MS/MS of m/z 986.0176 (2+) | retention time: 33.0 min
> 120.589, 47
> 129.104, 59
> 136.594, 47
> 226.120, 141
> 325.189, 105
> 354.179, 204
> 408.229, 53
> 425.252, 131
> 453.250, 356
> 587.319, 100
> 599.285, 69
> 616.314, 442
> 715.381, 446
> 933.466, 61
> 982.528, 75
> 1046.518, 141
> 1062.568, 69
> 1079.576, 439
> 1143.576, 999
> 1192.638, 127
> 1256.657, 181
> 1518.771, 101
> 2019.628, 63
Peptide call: (+57.02)-APQVYVLPPPAEEM(+15.99)TKK
P(correct): 25%
Other contenders: (+57.02)-APQVYVLPP(+15.99)PAEEMTKK (confidence 10%); another sequence or form (confidence 65%)
Assigned peaks (best match):
m/z 1143.576: y10
m/z 715.381: b6
m/z 616.314: b5
m/z 1079.576: y10-CH4SO
m/z 453.250: b4
m/z 354.179: b3
m/z 1256.657: y11
m/z 226.120: b2
m/z 1046.518: y9
m/z 425.252: a4
m/z 325.189: int(PQV)
m/z 1518.771: y13
m/z 587.319: int(PQVYV)
m/z 982.528: y9-CH4SO
m/z 599.285: b5-NH3
m/z 129.104: y1-H2O

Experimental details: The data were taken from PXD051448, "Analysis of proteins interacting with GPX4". Sample organism: Homo sapiens. Recorded for this sample: strain: HEK293T; material: cell lysate; genotype: overexpression of Flag-GPX4; extract: anti-Flag immunoprecipitation. Proteins were proteolysed with trypsin. Instrument: LTQ Orbitrap, HCD.